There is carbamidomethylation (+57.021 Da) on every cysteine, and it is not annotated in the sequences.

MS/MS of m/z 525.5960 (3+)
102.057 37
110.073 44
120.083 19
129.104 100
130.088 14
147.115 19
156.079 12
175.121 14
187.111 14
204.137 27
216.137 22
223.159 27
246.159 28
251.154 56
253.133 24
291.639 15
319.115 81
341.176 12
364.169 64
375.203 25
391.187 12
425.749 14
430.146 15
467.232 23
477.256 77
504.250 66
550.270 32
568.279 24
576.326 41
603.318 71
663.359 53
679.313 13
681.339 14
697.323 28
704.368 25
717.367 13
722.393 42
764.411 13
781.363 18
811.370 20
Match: HLSETENTSVLCGK (confidence 0.99)
Chemical formula: C64H107N19O25S | Share of listed intensity explained: 62% | Source protein: Beta-ketoacyl-[acyl-carrier-protein] synthase III (fabH, A0AAW8RF71) | Residues: 43-56 | Measured neutral mass: 1573.766 Da | Order not fixed by the main ion series: H1-L2, S3-E4
Peak annotations: 129.104 = y1-H2O+, 477.256 = y4+, 504.250 = y9++, 364.169 = y3+, 251.154 = b2+, 663.359 = y6+, 110.073 = H immonium, 576.326 = y5+, 102.057 = E immonium, 550.270 = b5-H2O+, 697.323 = b6+, 204.137 = y2+, 223.159 = a2+, 568.279 = b5+, 467.232 = b4+, 811.370 = b7+, 147.115 = y1+, 187.111 = y2-NH3+, 130.088 = y1-NH3+, 764.411 = y7+, 679.313 = b6-H2O+

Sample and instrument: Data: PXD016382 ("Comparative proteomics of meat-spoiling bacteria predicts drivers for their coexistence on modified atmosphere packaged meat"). Conditions of this sample: material: bacterial cells; medium: meat simulation medium; time: exponential growth phase. The digest was prepared with trypsin. MS/MS on Q Exactive HF-X, fragmentation by HCD.